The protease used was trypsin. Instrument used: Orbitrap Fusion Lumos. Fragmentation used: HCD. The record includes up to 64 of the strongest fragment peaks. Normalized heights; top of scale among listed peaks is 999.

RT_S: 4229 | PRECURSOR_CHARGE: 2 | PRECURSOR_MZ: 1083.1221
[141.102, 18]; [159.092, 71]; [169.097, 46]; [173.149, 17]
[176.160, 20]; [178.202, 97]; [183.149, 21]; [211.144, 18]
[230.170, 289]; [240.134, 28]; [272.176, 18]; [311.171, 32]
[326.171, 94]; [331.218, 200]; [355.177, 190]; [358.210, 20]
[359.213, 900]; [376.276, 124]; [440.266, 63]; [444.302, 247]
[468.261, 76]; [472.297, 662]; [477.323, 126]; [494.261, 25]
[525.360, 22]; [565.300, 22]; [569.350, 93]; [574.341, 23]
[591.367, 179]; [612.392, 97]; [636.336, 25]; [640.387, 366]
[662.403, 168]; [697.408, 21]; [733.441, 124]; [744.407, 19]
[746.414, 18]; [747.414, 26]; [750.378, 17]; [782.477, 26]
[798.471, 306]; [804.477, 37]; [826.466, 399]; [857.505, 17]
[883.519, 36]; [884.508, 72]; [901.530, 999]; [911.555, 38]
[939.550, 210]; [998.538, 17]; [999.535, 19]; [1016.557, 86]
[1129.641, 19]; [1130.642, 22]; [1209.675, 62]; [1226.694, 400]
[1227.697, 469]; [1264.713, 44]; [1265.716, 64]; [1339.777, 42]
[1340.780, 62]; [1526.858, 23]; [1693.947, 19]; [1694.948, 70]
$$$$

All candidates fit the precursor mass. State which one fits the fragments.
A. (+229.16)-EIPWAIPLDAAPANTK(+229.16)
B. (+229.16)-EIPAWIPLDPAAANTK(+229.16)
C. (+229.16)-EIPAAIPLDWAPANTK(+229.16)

B fits best.

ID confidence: near certain, 99%
What each peak is: internal PA-CO 141.102, immonium W 159.092, internal PA 169.097, internal IP-CO 183.149, internal IP 211.144, cleaved tag 230.170, internal PAA 240.134, internal PAAA 311.171, internal PLD 326.171, a1 331.218, internal PAW 355.177, b1 359.213, y1 376.276, a2 444.302, internal IPAW 468.261, b2 472.297, y2 477.323, internal PLDPA 494.261, internal PLDPAA 565.300, b3 569.350, y3-NH3 574.341, y3 591.367, a4 612.392, b4 640.387, y4 662.403, y5 733.441, a5 798.471, y6 804.477, b5 826.466, y7-H2O 883.519, y7-NH3 884.508, y7 901.530, a6 911.555, b6 939.550, y8-H2O 998.538, y8-NH3 999.535, y8 1016.557, y9 1129.641, y9+i 1130.642, y10-NH3 1209.675, y10 1226.694, y10+i 1227.697, b9 1264.713, b9+i 1265.716, y11 1339.777, y11+i 1340.780, y14 1693.947